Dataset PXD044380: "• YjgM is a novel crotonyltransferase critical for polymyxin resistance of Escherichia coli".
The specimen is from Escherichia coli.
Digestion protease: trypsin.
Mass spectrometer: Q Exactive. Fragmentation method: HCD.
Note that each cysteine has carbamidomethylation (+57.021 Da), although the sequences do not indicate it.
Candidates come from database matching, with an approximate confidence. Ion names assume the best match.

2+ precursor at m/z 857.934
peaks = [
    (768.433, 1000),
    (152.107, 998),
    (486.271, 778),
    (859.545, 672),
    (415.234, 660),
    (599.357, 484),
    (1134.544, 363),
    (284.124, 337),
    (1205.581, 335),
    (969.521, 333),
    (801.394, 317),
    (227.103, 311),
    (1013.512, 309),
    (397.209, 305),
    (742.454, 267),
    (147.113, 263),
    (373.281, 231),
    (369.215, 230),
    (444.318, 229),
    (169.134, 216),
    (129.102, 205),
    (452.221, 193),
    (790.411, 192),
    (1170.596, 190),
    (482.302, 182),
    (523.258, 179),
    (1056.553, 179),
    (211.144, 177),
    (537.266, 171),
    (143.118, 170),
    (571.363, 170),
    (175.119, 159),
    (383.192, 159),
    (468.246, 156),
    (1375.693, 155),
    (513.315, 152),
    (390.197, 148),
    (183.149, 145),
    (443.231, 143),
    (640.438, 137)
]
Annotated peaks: 147.113 (y1+ +K); 390.197 (y3+ +NE); 537.266 (y4+ +F); 790.411 (y6+ +GK(+68.03)); 1134.544 (y10+); 1205.581 (y11+ +A); 1375.693 (y13+ +GL); 801.394 (y15++ +PE); 211.144 (b2+ +IP); 397.209 (b4+ +EG); 129.102 (y1-H2O+); 183.149 (a2+); 369.215 (a4+); 284.124 (int PEG); 383.192 (int EGK(+68.03)); 468.246 (int PEGLA)
Candidate sequences:
- IPEGLAGGTEGK(+68.03)FNEK	high
Modified residues: crotonylation on K12; Molecular formula: C76H119N19O26; Explained intensity: 30%; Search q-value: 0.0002